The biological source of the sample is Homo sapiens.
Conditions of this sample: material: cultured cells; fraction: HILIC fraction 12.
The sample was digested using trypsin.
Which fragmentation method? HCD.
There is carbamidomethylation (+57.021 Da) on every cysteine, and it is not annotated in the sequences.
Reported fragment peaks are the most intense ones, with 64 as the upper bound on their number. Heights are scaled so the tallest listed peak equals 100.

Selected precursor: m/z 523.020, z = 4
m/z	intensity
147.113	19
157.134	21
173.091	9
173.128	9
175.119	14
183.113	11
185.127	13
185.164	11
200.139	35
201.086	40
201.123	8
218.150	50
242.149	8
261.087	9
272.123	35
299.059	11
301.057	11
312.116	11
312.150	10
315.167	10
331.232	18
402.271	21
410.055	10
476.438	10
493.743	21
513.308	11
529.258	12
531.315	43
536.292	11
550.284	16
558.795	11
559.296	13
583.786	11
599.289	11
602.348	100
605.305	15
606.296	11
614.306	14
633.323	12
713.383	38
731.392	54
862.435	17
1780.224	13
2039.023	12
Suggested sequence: AKDVDKEEALQMEAEALAK - 99%
Elemental formula: C88H149N23O33S | Protein: Phosphatidylinositol 4-phosphate 3-kinase C2 domain-containing subunit alpha (PIK3C2A, O00443) | Position in protein: 23-41 | Taxon: Homo sapiens | Residues whose order the peaks leave open: A1-K2, V4-D5, K6-A9
Fragment ions: 147.113 [y1], 218.150 [y2], 331.232 [y3], 402.271 [y4], 531.315 [y5], 602.348 [y6], 731.392 [y7], 862.435 [y8], 200.139 [b2], 315.167 [b3], 529.258 [b5], 493.743 [b9^2+], 550.284 [b10^2+], 614.306 [b11^2+], 201.123 [y2-17], 513.308 [y5-18], 713.383 [y7-18], 183.113 [b2-17], 605.305 [b11-18^2+], 157.134 [int. AL-28], 173.091 [int. EA-28], 185.127 [int. AL], 201.086 [int. EA], 242.149 [int. LQ], 272.123 [int. AEA]